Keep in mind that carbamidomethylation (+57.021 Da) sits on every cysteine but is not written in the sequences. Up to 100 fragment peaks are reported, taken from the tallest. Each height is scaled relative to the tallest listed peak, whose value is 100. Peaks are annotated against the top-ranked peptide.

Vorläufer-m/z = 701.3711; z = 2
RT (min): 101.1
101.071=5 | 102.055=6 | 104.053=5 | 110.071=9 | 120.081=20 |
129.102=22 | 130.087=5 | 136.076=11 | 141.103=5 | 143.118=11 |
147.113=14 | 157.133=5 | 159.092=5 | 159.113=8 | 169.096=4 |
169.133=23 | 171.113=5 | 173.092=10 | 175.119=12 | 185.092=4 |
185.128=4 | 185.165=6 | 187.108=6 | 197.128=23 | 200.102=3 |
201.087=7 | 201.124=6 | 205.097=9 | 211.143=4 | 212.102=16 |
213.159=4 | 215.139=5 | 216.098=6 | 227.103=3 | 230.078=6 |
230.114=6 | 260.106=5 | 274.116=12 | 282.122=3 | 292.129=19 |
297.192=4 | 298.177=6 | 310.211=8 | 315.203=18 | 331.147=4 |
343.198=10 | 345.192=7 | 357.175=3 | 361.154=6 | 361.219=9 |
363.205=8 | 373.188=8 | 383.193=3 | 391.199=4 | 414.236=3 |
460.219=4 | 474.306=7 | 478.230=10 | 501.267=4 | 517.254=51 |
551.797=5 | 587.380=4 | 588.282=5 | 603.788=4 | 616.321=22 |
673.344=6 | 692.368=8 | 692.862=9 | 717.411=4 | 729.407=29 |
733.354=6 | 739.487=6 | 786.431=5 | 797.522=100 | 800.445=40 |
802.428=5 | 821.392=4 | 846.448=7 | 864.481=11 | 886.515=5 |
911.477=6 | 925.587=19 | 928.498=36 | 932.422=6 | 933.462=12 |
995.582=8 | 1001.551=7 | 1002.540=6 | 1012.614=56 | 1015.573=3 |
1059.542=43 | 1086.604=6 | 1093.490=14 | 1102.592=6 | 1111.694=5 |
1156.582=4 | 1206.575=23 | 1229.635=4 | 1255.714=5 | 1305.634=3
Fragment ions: 175.119 = y1 +R, 517.254 = y4 +PNM, 616.321 = y5 +V, 729.407 = y6 +L, 800.445 = y7 +A, 928.498 = y8 +Q, 1059.542 = y9 +M, 1229.635 = y11 +GI, 173.092 = b2 +AT, 230.114 = b3 +G, 343.198 = b4 +I, 673.344 = b7 +MQA, 911.477 = y8-17, 212.102 = b3-18, 315.203 = a4, 692.368 = precursor-18^2+, 692.862 = precursor-17^2+, 310.211 = internal LVP, 373.188 = internal IMQ, 101.071 = imm Q, 104.053 = imm M
Best candidate: ATGIMQALVPNMR, 0.99
Mods: none
Molecular formula: C59H104N18O17S2
Calculated monoisotopic mass: 1400.7268 Da
Share of listed intensity explained: 33%
Cleavages seen: 9 of 12
Neutral mass: 1400.728 Da
Stretches of unproven order: A1-T2, P10-M12
Further peaks fit a co-eluting peptide: FGSVSQPLLLSVR, 2+, precursor 701.91. Ions: 205.097 = b2, 292.129 = b3, 361.219 = y3, 391.199 = b4, 474.306 = y4, 478.230 = b5, 797.522 = y7, 925.587 = y8, 1012.614 = y9

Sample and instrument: enzyme=trypsin. Spectra were recorded on Orbitrap Exploris 480 using HCD fragmentation.